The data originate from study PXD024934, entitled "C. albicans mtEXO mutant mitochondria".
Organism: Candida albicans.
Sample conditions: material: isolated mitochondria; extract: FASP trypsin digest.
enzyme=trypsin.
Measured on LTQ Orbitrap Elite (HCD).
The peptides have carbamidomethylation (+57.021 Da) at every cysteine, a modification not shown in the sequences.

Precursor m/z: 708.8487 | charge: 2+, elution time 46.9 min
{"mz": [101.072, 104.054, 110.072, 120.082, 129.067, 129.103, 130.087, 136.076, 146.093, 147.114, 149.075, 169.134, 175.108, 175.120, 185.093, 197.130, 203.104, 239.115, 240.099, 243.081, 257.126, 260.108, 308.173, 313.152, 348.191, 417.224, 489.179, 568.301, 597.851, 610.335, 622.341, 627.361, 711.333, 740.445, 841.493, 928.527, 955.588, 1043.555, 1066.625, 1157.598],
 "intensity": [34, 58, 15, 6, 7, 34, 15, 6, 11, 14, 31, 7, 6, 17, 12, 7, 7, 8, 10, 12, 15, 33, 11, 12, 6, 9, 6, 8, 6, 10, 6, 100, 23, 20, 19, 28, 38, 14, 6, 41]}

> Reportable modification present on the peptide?
No reportable modification.

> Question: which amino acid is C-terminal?
Arginine, symbol R.

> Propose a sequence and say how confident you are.
MQNDSTLPINQR [90%]

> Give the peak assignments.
{"101.072": "imm. Q", "104.054": "imm. M", "175.120": "y1", "243.081": "b2-NH3", "260.108": "b2", "417.224": "y3", "489.179": "b4", "610.335": "y5-NH3", "627.361": "y5", "740.445": "y6", "841.493": "y7", "928.527": "y8", "1043.555": "y9", "1157.598": "y10"}

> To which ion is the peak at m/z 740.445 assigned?
It is y6 at m/z 740.445: the last 6 residues (LPINQR), charge 1+.